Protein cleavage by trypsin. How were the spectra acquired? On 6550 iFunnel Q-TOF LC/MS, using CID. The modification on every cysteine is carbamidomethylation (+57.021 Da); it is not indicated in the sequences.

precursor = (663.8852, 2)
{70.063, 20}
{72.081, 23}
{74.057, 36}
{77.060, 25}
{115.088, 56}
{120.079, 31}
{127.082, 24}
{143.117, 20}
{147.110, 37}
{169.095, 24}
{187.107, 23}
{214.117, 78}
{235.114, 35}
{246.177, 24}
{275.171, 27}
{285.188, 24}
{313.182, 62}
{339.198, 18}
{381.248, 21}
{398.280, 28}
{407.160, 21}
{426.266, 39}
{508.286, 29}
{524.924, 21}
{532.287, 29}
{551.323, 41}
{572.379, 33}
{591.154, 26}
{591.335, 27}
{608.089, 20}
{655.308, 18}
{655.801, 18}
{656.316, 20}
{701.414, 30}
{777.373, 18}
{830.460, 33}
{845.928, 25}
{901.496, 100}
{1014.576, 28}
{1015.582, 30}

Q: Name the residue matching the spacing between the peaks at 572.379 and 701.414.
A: The interval measures 129.035 and matches glutamate (E), residue mass 129.043.

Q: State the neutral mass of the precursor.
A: 1325.756 Da, found by subtracting 1.00728 from the m/z and multiplying the difference by 2.

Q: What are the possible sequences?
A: AAAVLAEEGGLVVK
Reliability: very high, 99%

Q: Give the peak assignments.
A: [(72.081, "immonium V"), (115.088, "a2"), (147.110, "y1"), (214.117, "b3"), (246.177, "y2"), (285.188, "a4"), (313.182, "b4"), (426.266, "b5"), (572.379, "y6"), (701.414, "y7"), (830.460, "y8"), (901.496, "y9"), (1014.576, "y10"), (1015.582, "y10 isotope")]

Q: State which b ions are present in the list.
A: b3, b4 and b5.

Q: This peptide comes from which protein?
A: La-like protein (L484_007270, W9RMR2, Morus notabilis), residues 383 to 396.

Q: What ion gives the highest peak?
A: Ion: y9. m/z: 901.496. Corresponds to the last 9 residues (AEEGGLVVK), charge 1+.

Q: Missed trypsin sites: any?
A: No, none.